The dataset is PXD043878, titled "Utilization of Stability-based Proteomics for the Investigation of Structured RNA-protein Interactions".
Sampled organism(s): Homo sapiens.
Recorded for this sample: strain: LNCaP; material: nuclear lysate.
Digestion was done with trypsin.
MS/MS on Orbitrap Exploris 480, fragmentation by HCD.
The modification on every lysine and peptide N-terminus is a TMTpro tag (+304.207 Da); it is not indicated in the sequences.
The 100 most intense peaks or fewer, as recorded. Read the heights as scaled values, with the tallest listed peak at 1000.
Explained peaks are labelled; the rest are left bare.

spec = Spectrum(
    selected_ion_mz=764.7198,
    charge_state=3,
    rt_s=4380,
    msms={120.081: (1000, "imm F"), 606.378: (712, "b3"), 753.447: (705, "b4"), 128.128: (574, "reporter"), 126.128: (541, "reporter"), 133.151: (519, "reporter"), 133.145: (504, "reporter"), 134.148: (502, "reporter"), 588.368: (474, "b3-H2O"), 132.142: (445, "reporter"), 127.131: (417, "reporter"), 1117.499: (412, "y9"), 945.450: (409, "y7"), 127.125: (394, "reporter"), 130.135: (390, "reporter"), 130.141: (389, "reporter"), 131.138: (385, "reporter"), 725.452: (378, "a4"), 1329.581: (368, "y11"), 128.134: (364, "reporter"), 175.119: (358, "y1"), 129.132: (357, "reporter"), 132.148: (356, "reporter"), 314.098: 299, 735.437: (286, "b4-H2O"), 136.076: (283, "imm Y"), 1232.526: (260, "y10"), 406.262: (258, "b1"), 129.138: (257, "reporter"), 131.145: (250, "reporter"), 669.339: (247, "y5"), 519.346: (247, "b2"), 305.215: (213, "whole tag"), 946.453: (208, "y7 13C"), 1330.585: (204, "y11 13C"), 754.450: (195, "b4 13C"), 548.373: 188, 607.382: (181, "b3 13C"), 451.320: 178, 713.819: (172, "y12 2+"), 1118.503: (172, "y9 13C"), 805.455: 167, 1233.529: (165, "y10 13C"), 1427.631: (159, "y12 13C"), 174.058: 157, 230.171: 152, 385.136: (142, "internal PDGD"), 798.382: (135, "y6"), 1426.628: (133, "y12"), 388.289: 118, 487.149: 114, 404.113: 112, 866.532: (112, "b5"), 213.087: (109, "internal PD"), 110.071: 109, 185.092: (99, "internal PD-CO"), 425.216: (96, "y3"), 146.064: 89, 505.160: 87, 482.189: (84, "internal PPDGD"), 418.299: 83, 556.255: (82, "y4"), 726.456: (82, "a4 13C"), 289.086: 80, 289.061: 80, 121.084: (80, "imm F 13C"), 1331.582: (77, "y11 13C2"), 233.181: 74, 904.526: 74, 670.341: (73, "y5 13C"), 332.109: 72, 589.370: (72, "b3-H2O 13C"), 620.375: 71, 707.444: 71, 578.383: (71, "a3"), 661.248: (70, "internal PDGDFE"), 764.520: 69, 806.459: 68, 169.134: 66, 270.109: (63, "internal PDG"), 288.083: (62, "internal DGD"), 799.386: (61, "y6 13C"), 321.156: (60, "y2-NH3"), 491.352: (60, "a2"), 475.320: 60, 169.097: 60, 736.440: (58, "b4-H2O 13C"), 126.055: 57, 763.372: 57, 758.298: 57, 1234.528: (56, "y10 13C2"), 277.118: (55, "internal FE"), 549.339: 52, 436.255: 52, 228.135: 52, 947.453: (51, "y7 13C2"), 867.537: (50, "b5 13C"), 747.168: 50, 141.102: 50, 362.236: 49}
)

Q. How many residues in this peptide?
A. 17 residues long.

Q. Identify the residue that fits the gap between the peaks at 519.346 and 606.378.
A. Subtraction gives 87.032, which matches the residue mass of serine (S) (87.032).

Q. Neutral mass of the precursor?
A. By the relation M = (m/z − 1.00728) × 3, M is 2291.138 Da.

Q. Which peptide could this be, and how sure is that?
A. TISFIPPDGDFELMSYR [99%]

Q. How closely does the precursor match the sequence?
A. Error -4.0 ppm vs. calculated m/z 764.7229.

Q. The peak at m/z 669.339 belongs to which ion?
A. m/z 669.339, ion y5, the last 5 residues (LMSYR), charge 1+.

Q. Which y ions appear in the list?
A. y1, y3, y4, y5, y6, y7, y9, y10, y11 and y12.

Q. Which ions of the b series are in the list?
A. b1, b2, b3, b4 and b5.